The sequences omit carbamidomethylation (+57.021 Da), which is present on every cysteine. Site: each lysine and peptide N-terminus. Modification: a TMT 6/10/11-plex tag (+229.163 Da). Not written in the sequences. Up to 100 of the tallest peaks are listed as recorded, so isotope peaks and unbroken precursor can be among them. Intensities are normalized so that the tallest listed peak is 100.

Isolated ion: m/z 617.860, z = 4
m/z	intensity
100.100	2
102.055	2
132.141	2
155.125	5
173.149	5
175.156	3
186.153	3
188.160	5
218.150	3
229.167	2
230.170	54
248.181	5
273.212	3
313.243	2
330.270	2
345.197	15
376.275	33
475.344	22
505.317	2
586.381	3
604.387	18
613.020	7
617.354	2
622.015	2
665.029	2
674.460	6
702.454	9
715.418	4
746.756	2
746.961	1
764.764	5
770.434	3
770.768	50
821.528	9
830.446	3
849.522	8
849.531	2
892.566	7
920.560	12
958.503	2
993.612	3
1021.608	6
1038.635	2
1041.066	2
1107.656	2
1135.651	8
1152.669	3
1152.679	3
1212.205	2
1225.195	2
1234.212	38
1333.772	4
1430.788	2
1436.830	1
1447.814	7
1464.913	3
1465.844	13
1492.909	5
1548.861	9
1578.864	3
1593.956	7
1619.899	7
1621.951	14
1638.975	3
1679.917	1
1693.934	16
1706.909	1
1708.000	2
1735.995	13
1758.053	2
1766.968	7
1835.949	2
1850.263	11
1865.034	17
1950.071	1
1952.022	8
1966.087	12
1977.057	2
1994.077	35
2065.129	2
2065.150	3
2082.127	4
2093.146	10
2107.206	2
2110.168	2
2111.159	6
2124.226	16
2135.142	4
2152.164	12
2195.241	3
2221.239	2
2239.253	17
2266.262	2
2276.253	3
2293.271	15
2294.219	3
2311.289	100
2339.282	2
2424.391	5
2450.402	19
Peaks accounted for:
- 376.275: y1 +K
- 475.344: y2 +V
- 604.387: y3 +E
- 1333.772: y7
- 1447.814: y8 +N
- 1548.861: y9 +T
- 1619.899: y10 +A
- 1766.968: y11 +F
- 2124.226: y12 +K
- 345.197: b1 +D
- 702.454: b2 +K
- 849.522: b3 +F
- 920.560: b4 +A
- 1021.608: b5 +T
- 1135.651: b6 +N
- 1492.909: b7 +K
- 746.961: b7^2
- 1621.951: b8 +E
- 1735.995: b9 +N
- 1865.034: b10 +E
- 1994.077: b11 +E
- 2093.146: b12 +V
- 586.381: y3-H2O
- 715.418: y4-H2O
- 830.446: y5-NH3
- 958.503: y6-H2O
- 1430.788: y8-NH3
- 2107.206: y12-NH3
- 1977.057: b11-NH3
- 674.460: a2
- 821.528: a3
- 892.566: a4
- 993.612: a5
- 1107.656: a6
- 1464.913: a7
- 1593.956: a8
- 1708.000: a9
- 1966.087: a11
- 2065.150: a12
- 102.055: imm(E)
- 230.170: intact tag
Proposed peptide: DKFATNKENEEVK, confident, 99%
Mods: only the fixed ones | Monoisotopic mass: 2467.4094 Da | Bond coverage: 12 of 12 | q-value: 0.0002 | Precursor neutral mass: 2467.411 Da | Residues whose order the peaks leave open: none

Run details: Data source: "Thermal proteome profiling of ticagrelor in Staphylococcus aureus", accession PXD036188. Sample organism: Staphylococcus aureus. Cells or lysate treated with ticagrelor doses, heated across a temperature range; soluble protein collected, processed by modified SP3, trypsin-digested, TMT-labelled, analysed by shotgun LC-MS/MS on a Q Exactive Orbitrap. Experimental condition: tmt mix: ticagrelor doses and temperatures (2D thermal proteome profiling). Proteins were cut into peptides with trypsin. What were the spectra measured on? Q Exactive.